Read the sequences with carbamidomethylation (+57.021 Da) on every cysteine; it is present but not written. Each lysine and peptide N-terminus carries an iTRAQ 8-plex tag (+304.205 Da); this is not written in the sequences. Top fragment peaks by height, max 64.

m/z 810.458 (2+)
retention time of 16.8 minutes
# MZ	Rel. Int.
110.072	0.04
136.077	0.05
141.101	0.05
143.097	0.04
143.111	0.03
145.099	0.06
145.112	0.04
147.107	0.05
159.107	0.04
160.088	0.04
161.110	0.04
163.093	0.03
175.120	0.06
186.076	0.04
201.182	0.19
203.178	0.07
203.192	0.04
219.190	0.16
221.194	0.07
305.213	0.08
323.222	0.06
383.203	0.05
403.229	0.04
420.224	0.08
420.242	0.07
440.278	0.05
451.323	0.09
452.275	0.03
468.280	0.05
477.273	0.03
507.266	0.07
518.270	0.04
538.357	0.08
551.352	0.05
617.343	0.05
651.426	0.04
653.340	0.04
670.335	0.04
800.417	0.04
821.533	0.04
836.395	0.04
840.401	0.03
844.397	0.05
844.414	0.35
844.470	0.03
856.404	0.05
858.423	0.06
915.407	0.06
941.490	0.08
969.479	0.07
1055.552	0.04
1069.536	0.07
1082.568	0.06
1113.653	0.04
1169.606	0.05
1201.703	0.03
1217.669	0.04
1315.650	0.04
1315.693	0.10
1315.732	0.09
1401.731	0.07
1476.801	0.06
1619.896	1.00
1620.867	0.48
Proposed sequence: DSYEGLISK (0.90)
Explained intensity: 17%; Bond coverage: 8 of 8; Residues whose order the peaks leave open: none
Peak assignments: {"immonium Y": 136.077, "intact tag": 305.213, "b1": 420.242, "y1": 451.323, "b2": 507.266, "y2": 538.357, "y3": 651.426, "b3": 670.335, "y5": 821.533, "b5": 856.404, "a6": 941.490, "b6": 969.479, "b7": 1082.568, "y7": 1113.653, "b8": 1169.606}

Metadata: The sample comes from Arachis hypogaea. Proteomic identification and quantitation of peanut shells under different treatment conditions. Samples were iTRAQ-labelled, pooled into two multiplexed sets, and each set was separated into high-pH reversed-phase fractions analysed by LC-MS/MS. Experimental condition: run type: fraction series; material: shell; extract: high-pH reversed-phase peptide fraction; itraq channels: mixed treatment conditions. Enzyme used for proteolysis: trypsin. Instrument = TripleTOF 5600.